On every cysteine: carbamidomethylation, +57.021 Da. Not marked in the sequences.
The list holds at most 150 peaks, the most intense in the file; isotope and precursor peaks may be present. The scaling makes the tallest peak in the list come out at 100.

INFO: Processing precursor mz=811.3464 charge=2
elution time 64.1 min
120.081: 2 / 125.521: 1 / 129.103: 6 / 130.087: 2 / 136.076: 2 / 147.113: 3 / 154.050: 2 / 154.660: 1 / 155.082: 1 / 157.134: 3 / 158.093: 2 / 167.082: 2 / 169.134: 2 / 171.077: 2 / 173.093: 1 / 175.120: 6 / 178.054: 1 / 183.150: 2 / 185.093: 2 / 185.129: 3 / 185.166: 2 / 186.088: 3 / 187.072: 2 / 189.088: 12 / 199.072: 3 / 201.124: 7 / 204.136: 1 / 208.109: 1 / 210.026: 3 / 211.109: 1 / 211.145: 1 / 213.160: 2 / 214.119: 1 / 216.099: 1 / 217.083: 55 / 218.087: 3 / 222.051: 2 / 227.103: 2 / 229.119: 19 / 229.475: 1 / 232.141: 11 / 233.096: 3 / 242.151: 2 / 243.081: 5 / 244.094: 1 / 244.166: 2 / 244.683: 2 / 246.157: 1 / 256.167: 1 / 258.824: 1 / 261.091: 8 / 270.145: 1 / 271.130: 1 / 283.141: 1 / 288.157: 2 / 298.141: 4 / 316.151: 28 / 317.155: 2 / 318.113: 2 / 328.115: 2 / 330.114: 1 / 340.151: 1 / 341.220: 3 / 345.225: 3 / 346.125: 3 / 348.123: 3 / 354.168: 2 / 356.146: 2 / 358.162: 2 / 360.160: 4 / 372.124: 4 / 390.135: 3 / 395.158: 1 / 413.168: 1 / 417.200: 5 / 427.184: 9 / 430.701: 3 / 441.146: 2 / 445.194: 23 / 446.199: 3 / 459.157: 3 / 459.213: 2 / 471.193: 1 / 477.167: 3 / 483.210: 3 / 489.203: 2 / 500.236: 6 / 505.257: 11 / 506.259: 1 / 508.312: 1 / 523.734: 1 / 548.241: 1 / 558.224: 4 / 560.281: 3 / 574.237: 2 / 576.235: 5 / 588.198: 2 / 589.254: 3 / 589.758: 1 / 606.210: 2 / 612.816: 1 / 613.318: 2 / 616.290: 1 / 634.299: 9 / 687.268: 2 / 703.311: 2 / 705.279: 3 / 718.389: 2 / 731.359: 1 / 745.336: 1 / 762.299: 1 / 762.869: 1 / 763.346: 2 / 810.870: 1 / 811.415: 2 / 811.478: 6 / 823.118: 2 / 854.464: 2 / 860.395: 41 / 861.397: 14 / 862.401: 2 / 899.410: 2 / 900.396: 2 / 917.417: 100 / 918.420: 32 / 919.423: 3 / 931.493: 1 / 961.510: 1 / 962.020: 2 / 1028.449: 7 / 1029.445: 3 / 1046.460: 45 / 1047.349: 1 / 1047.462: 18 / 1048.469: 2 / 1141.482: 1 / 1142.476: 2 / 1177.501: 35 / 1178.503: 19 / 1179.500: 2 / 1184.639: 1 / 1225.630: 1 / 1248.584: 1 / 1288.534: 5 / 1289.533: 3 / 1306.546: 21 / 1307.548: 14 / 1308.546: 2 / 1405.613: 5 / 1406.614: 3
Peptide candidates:
- SEVEMEGPEECLGR (99%)
PTMs: only the fixed ones
Molecular formula: C64H104N18O27S2
Precursor mass error: +1.4 ppm
Explained intensity: 83%
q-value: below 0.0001
From protein: Bromodomain adjacent to zinc finger domain protein 2A (BAZ2A, Q9UIF9)
Position in protein: 1027-1040
Measured neutral mass: 1620.678 Da
Fragment ions: internal GP (155.082) | y(1)-NH3+ (158.093) | y(1)+ (175.120) | internal EG (187.072) | a(2)+ (189.088) | b(2)-H2O+ (199.072) | internal EV-CO (201.124) | internal EV-H2O (211.109) | b(2)+ (217.083) | b(2)+ iso1 (218.087) | internal PE (227.103) | internal EV (229.119) | y(2)+ (232.141) | internal EM-CO (233.096) | internal EM-H2O (243.081) | internal EM (261.091) | a(3)+ (288.157) | b(3)-H2O+ (298.141) | b(3)+ (316.151) | b(3)+ iso1 (317.155) | internal MEG (318.113) | internal EVE-H2O (340.151) | y(3)+ (345.225) | internal PEE (356.146) | internal EVE (358.162) | internal VEM (360.160) | internal EME-H2O (372.124) | internal EME (390.135) | internal EGPE (413.168) | a(4)+ (417.200) | b(4)-H2O+ (427.184) | y(7)++ (430.701) | b(4)+ (445.194) | b(4)+ iso1 (446.199) | y(8)++ (459.213) | internal EVEM (489.203) | y(4)+ (505.257) | y(4)+ iso1 (506.259) | y(9)++ (523.734) | a(5)+ (548.241) | b(5)-H2O+ (558.224) | b(5)+ (576.235) | y(10)++ (589.254) | y(10)++ iso1 (589.758) | y(5)-H2O+ (616.290) | y(5)+ (634.299) | b(6)-H2O+ (687.268) | y(12)++ (703.311) | b(6)+ (705.279) | y(6)-H2O+ (745.336) | b(7)+ (762.299) | y(6)+ (763.346) | y(7)+ (860.395) | y(7)+ iso1 (861.397) | y(7)+ iso2 (862.401) | y(8)-H2O+ (899.410) | y(8)-NH3+ (900.396) | y(8)+ (917.417) | y(8)+ iso1 (918.420) | y(8)+ iso2 (919.423) | y(9)-H2O+ (1028.449) | y(9)-H2O+ iso1 (1029.445) | y(9)+ (1046.460) | y(9)+ iso1 (1047.462) | y(9)+ iso2 (1048.469) | y(10)+ (1177.501) | y(10)+ iso1 (1178.503) | y(10)+ iso2 (1179.500) | y(11)-H2O+ (1288.534) | y(11)-H2O+ iso1 (1289.533) | y(11)+ (1306.546) | y(11)+ iso1 (1307.548) | y(11)+ iso2 (1308.546) | y(12)+ (1405.613) | y(12)+ iso1 (1406.614)

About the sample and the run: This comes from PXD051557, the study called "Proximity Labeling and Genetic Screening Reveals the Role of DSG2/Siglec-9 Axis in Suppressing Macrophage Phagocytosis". The sample under study is from Homo sapiens. A375 cells labeled with Siglec-9-APEX2-Fc or mutant bait (biotin-phenol/H2O2), lysed, biotinylated proteins enriched on streptavidin beads, on-bead trypsin digestion, C18 StageTip desalting; label-free LC-MS/MS on Q Exactive. Conditions of this sample: strain: A375 melanoma cell line; material: cells; extract: streptavidin enrichment of biotinylated proteins. Enzyme: trypsin. Data were collected with HCD fragmentation on Q Exactive.